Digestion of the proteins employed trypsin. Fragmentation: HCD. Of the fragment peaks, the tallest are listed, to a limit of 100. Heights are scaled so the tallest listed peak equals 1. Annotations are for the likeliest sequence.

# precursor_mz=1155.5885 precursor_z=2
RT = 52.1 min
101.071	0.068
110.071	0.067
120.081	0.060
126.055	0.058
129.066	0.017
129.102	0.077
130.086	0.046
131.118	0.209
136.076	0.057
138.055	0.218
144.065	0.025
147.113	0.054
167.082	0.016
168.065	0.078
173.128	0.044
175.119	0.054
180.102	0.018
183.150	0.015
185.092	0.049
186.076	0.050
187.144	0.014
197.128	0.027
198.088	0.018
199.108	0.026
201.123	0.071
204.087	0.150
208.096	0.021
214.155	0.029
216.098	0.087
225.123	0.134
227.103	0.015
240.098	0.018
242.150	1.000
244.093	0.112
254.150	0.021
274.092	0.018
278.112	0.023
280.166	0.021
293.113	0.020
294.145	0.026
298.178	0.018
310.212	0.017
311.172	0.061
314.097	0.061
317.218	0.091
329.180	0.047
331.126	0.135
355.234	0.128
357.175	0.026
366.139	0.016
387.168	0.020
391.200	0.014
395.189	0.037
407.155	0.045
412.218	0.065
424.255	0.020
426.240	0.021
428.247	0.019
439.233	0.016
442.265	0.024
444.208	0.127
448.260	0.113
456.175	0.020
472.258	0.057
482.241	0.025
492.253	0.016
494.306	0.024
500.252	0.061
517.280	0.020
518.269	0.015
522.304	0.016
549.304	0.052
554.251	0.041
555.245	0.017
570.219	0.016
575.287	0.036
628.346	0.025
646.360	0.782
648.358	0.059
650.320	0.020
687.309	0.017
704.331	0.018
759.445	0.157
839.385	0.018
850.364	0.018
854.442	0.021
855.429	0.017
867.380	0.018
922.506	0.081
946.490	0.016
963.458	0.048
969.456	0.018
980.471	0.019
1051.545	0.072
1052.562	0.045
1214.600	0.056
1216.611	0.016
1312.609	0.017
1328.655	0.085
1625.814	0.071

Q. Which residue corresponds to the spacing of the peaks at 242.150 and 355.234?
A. Observed difference: 113.084. Matching residue: leucine or isoleucine (L/I). Residue mass: 113.084.

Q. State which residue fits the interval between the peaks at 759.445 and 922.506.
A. Subtraction gives 163.061, which matches the residue mass of tyrosine (Y) (163.063).

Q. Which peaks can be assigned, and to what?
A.
242.150 b2
646.360 y6
759.445 y7
331.126 SQD internal
225.123 b2-NH3
355.234 b3
444.208 ISQD internal
448.260 y4
244.093 QD internal
317.218 y3
216.098 SQ internal
1328.655 y11
922.506 y8
129.102 y1-H2O
1051.545 y9
201.123 IS internal
1625.814 y14
101.071 immonium Q
412.218 PSLN internal
311.172 QIS-H2O internal
500.252 PTMGL internal
136.076 immonium Y
1214.600 y10
147.113 y1
549.304 y5
185.092 PS internal
329.180 QIS internal
130.086 y1-NH3
407.155 NYE internal
173.128 IS-CO internal
214.155 a2
199.108 PT internal
628.346 y6-H2O
442.265 b4
278.112 NY internal
280.166 PSL-H2O internal
456.175 YEY internal
387.168 PTMG internal
424.255 b4-H2O
293.113 YE internal
298.178 PSL internal
198.088 SQ-H2O internal
167.082 PS-H2O internal
570.219 NYEY internal
391.200 LNY internal

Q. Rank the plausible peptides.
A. LQISQDPSLNYEYLPTMGLK
Conf.: almost certain
Lower-ranked matches: none found

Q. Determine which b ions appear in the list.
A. b2, b3 and b4.

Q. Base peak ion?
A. The peak at m/z 242.150 is b2: the first 2 residues (LQ), charge 1+.

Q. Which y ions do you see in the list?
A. y1, y3, y4, y5, y6, y7, y8, y9, y10, y11 and y14.